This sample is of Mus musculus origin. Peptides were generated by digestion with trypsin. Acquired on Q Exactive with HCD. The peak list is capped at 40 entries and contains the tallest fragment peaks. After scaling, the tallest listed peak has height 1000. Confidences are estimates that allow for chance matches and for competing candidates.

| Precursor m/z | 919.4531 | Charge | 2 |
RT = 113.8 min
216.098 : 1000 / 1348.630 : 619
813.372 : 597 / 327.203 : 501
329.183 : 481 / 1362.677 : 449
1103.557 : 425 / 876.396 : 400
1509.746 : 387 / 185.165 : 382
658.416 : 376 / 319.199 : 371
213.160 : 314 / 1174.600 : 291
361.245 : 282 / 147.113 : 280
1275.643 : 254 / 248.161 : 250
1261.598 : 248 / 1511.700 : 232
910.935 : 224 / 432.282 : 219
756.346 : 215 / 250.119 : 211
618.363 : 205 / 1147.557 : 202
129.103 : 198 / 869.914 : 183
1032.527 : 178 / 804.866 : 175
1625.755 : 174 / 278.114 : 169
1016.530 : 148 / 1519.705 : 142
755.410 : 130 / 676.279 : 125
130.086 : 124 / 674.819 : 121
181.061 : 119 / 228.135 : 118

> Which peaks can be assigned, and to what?
* 147.113 = y1
* 248.161 = y2
* 319.199 = y3
* 432.282 = y4
* 618.363 = y5
* 1032.527 = y8
* 1147.557 = y9
* 1261.598 = y10
* 1348.630 = y11
* 674.819 = y11(2+)
* 1511.700 = y12
* 756.346 = y12(2+)
* 813.372 = y13(2+)
* 869.914 = y14(2+)
* 213.160 = b2
* 327.203 = b3
* 1519.705 = b12
* 129.103 = y1-H2O
* 130.086 = y1-NH3
* 804.866 = y13-NH3(2+)
* 185.165 = a2
* 910.935 = parent-NH3(2+)
* 228.135 = internal-LN
* 250.119 = internal-NY-CO
* 278.114 = internal-NY

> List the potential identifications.
VLNYSNDYNHWLATK (confidence 90%)

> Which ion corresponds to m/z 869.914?
m/z 869.914 is assigned as y14(2+), that is, the last 14 residues (LNYSNDYNHWLATK), charge 2+.

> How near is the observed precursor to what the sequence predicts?
Calculated m/z 919.4470 implies an error of +6.6 ppm.

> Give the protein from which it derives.
Carbamoyl-phosphate synthase [ammonia], mitochondrial (Cps1, Q8C196), residues 133 to 147.

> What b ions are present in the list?
b2, b3 and b12.